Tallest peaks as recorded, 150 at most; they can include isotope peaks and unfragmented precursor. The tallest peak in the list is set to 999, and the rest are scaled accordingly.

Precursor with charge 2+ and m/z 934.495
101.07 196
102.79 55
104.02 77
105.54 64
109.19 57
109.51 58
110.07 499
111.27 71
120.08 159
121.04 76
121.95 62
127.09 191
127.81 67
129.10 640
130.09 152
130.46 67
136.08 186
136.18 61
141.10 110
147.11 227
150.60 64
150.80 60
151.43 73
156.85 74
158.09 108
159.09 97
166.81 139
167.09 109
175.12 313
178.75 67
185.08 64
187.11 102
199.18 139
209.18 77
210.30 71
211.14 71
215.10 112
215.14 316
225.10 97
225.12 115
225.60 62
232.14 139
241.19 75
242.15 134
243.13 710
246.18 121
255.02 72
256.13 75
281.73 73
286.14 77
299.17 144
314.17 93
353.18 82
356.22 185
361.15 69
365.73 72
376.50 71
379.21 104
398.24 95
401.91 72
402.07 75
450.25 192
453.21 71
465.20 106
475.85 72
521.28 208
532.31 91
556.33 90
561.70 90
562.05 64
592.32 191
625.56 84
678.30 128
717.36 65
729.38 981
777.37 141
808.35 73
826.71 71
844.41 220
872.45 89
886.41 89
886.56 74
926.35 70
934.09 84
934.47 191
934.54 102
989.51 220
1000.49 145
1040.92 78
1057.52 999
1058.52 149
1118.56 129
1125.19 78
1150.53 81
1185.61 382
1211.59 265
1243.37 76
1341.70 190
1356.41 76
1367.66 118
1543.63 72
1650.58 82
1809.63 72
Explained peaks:
175.12	y1 +R
232.14	y2 +G
379.21	y3 +F
450.25	y4 +A
521.28	y5 +A
592.32	y6 +A
729.38	y7 +H
844.41	y8 +D
1000.49	y10 +GV
1057.52	y11 +G
1185.61	y12 +K
1341.70	y14 +GV
286.14	b2 +[+43.0058]-LE
158.09	y1-NH3
129.10	a1
299.17	int LQG
101.07	imm. Q
110.07	imm. H
120.08	imm. F
1058.52	y11 isotope
Sequence: [+43.0058]-LELQGVKGGVDHAAAFGR
ID confidence: 0.99
Mods: carbamylation on the N-terminus
Molecular formula: C81H130N26O25
Monoisotopic mass: 1866.9700 Da
Explained intensity: 41%
Backbone bonds with an ion: 13 of 17
Protein: Glyoxalase domain-containing protein 4 (GLOD4, Q9HC38)
Position in protein: 199-216
Protein's organism: Homo sapiens
Order not shown by the fragments: L1-E2, L3-Q4, G5-V6, G9-V10

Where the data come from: In terms of species, the sample is from Homo sapiens. Sample conditions: clinical group: histologically normal; time: adult; material: CD4+ T cells; extract: SDS-PAGE gel protein fractionation; method: gel fractionation, LTQ Orbitrap Velos; fraction: 22. Protein digestion was performed with trypsin. For these spectra the fragmentation method was HCD.